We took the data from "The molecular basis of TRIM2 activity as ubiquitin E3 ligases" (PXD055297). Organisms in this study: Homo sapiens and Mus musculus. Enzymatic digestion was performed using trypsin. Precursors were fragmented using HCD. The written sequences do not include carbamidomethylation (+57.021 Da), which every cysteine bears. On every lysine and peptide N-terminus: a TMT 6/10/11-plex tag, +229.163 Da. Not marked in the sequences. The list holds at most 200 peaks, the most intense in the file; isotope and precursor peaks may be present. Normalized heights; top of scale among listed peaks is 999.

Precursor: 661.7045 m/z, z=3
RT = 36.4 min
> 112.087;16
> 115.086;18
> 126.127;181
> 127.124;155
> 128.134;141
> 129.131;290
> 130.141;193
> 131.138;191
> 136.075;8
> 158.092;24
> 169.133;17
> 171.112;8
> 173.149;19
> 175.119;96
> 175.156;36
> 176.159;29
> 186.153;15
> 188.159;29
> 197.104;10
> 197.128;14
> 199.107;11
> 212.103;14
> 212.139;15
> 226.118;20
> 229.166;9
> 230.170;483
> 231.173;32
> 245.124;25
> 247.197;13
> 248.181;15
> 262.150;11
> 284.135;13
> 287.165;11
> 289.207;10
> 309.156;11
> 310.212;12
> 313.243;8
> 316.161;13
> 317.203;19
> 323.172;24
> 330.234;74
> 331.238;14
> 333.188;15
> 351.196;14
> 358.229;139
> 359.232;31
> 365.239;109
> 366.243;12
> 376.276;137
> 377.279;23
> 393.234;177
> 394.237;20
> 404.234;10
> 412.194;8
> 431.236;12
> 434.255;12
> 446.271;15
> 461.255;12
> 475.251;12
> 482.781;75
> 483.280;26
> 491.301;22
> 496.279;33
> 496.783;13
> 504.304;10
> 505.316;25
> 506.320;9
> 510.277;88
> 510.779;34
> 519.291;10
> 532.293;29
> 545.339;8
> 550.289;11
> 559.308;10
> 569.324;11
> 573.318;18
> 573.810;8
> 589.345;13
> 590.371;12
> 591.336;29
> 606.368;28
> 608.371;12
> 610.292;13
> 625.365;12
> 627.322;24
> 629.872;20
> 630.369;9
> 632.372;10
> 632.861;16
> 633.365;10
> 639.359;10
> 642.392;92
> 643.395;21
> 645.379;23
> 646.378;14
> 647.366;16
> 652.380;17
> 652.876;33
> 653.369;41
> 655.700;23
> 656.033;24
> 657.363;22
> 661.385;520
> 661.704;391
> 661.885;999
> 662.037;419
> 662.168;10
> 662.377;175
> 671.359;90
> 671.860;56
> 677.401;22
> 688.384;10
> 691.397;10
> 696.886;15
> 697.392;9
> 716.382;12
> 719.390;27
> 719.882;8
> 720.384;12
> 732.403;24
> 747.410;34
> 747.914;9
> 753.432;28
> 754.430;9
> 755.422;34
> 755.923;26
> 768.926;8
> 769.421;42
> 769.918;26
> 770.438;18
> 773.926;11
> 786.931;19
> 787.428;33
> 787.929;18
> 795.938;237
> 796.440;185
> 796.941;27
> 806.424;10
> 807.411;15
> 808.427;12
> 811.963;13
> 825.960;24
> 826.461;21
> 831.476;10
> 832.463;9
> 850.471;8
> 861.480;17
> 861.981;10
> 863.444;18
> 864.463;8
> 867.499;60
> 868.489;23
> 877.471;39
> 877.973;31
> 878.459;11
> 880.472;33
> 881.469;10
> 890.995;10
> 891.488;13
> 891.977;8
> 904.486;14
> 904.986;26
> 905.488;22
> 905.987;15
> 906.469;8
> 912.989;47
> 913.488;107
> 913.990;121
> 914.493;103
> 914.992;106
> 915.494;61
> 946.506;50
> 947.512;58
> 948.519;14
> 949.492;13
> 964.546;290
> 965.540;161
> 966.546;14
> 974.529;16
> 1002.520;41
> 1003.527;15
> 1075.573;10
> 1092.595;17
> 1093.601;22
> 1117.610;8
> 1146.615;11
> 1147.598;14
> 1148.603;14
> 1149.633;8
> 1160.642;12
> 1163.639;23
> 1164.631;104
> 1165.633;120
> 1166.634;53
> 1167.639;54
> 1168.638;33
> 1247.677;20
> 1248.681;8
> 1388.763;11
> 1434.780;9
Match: YPTQSGRPPQPVLASR
How sure: 99%
Formula: C85[13C]4H144N25[15N]O25
Calculated mass: 1982.0900 Da
Precursor mass error: +0.8 ppm
Share of listed intensity explained: 54%
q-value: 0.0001
Protein: ATP-dependent RNA helicase DDX24 (Ddx24, Q9ESV0)
Position in protein: 809-824
Precursor neutral mass: 1982.092 Da
Order not fixed by the main ion series: P9-Q10
Ion assignments:
| m/z | ion |
|---|---|
| 175.12 | y1 |
| 262.15 | y2 |
| 333.19 | y3 |
| 446.27 | y4 |
| 545.34 | y5 |
| 642.39 | y6 |
| 867.50 | y8 |
| 434.26 | y8++ |
| 964.55 | y9 |
| 482.78 | y9++ |
| 589.35 | y11++ |
| 632.86 | y12++ |
| 696.89 | y13++ |
| 747.41 | y14++ |
| 795.94 | y15++ |
| 393.23 | b1 |
| 591.34 | b3 |
| 719.39 | b4 |
| 806.42 | b5 |
| 863.44 | b6 |
| 510.28 | b7++ |
| 671.36 | b10++ |
| 719.88 | b11++ |
| 769.42 | b12++ |
| 825.96 | b13++ |
| 861.48 | b14++ |
| 904.99 | b15++ |
| 158.09 | y1-NH3 |
| 245.12 | y2-NH3 |
| 316.16 | y3-NH3 |
| 625.37 | y6-NH3 |
| 753.43 | y7-NH3 |
| 850.47 | y8-NH3 |
| 1160.64 | y11-NH3 |
| 1247.68 | y12-NH3 |
| 786.93 | y15-H2O++ |
| 787.43 | y15-NH3++ |
| 573.32 | b3-H2O |
| 1002.52 | b7-NH3 |
| 550.29 | b8-NH3++ |
| 365.24 | a1 |
| 691.40 | a4 |
| 655.70 | p-H2O+++ |
| 661.70 | p+++ |
| 169.13 | internal PV-CO |
| 171.11 | internal PT-CO |
| 197.13 | internal PV |
| 199.11 | internal PT |
| 226.12 | internal PQ |
| 310.21 | internal PVL |
| 323.17 | internal PPQ |
| 519.29 | internal PPQPV |
| 627.32 | internal PTQSGR |
| 632.37 | internal PPQPVL |
| 112.09 | imm(R-NH3) |
| 136.08 | imm(Y) |
| 230.17 | tag ion |
| 126.13 | tag reporter |
| 127.12 | tag reporter |
| 128.13 | tag reporter |
| 129.13 | tag reporter |
| 130.14 | tag reporter |
| 131.14 | tag reporter |
| 231.17 | tag ion isotope |
| 366.24 | a1 isotope |
| 394.24 | b1 isotope |
| 483.28 | y9++ isotope |
| 510.78 | b7++ isotope |
| 633.37 | y12++ isotope |
| 643.40 | y6 isotope |
| 656.03 | p-H2O+++ isotope |
| 662.04 | p+++ isotope |
| 662.38 | p+++ 2nd isotope |
| 671.86 | b10++ isotope |
| 697.39 | y13++ isotope |
| 720.38 | b11++ isotope |
| 747.91 | y14++ isotope |
| 754.43 | y7-NH3 isotope |
| 769.92 | b12++ isotope |
| 787.93 | y15-NH3++ isotope |
| 796.44 | y15++ isotope |
| 796.94 | y15++ 2nd isotope |
| 826.46 | b13++ isotope |
| 861.98 | b14++ isotope |
| 905.49 | b15++ isotope |
| 905.99 | b15++ 2nd isotope |
| 1003.53 | b7-NH3 isotope |
| 1248.68 | y12-NH3 isotope |
Looks chimeric with: SSGALSVDK, charge 2, m/z 661.39; its peaks: y1 376.28, b2 404.23, b3 461.26, y2 491.30, b4 532.29, y3 590.37, b5 645.38, y4 677.40, b6 732.40, b7 831.48, b8 946.51